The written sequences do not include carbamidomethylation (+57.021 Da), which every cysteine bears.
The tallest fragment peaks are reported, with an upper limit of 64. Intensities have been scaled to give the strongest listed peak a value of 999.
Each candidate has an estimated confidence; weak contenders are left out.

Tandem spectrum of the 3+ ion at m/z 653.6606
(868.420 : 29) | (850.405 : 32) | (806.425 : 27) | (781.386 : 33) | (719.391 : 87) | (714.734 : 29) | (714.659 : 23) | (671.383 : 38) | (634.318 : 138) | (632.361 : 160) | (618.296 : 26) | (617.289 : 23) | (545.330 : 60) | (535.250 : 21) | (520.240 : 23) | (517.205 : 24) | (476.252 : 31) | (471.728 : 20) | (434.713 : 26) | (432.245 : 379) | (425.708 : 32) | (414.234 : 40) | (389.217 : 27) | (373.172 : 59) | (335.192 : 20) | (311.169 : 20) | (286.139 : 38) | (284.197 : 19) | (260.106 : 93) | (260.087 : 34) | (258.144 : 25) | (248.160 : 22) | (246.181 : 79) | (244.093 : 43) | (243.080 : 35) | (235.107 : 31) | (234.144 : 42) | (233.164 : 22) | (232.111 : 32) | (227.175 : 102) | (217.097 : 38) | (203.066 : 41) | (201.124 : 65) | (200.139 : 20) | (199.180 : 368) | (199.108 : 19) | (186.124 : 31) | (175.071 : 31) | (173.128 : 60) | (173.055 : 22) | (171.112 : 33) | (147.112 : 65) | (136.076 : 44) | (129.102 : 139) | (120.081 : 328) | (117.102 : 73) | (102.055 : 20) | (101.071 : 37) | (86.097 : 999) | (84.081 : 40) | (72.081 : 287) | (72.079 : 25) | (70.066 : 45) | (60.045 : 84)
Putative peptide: KYENVFSLGDSSSLPTSK
Est. probability: 0.99
Modified residues: none | Chemical formula: C86H135N21O31 | Calculated monoisotopic mass: 1957.9633 Da | Precursor mass error: -1.7 ppm | Share of listed intensity explained: 75% | Bond coverage: 12 of 17 | Protein: Sulfide:quinone oxidoreductase, mitochondrial (CNAG_01981, J9W230) | Organism: Cryptococcus neoformans | Stretches of unproven order: K1-N4, L8-D10
Fragment ions: imm L/I (86.097); y4 (432.245); imm F (120.081); imm V (72.081); y6 (632.361); y1-H2O (129.102); b5 (634.318); y7 (719.391); imm S (60.045); int. SL (201.124); y1 (147.112); y5 (545.330); int. SL-CO (173.128); int. SLGD (373.172); imm P (70.066); imm Y (136.076); int. EN (244.093); y2 (234.144); int. DS (203.066); y4-H2O (414.234); imm K-NH3 (84.081); int. LGD (286.139); int. FS-H2O (217.097); int. GDS (260.087); int. LG (171.112); b6 (781.386); b7-H2O++ (425.708); b7-H2O (850.405); int. FS (235.107); int. SS (175.071); b7 (868.420); y8 (806.425); b7++ (434.713); int. SLG (258.144); b5-NH3 (617.289); int. GD (173.055); b4 (535.250); y3 (335.192); imm E (102.055); int. PT (199.108)

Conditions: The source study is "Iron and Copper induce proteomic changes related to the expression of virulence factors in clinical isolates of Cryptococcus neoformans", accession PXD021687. Organism of origin: Cryptococcus neoformans VNI. Experimental condition: strain: clinical isolate 2807 (VNI); material: cytoplasmic protein extract of yeast cells; medium: minimal medium. Digestion was done with trypsin. The peptides were measured on Q Exactive HF.